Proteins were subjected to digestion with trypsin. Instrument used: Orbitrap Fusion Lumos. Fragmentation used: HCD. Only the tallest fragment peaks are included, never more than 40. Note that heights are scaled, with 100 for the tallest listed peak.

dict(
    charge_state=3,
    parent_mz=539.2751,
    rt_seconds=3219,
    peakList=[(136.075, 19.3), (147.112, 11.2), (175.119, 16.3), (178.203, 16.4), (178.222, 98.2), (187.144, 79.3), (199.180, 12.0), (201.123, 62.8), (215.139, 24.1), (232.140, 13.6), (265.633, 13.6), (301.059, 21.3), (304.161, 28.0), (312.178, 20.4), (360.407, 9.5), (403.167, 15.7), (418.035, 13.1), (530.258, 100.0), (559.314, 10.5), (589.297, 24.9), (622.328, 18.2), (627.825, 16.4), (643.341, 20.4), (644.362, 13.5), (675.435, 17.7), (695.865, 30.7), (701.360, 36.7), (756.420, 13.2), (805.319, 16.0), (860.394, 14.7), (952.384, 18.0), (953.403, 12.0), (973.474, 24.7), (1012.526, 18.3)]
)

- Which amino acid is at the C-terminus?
  Arginine (R).

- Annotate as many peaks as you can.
  175.119 y1 | 187.144 a2 | 215.139 b2 | 265.633 y4^2+ | 304.161 y2 | 403.167 int C[+57.0215]EI | 530.258 y4 | 643.341 y5 | 756.420 y6 | 860.394 b6 | 973.474 b7

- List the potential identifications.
  TLNK[+114.0429]C[+57.0215]EILPEER 99%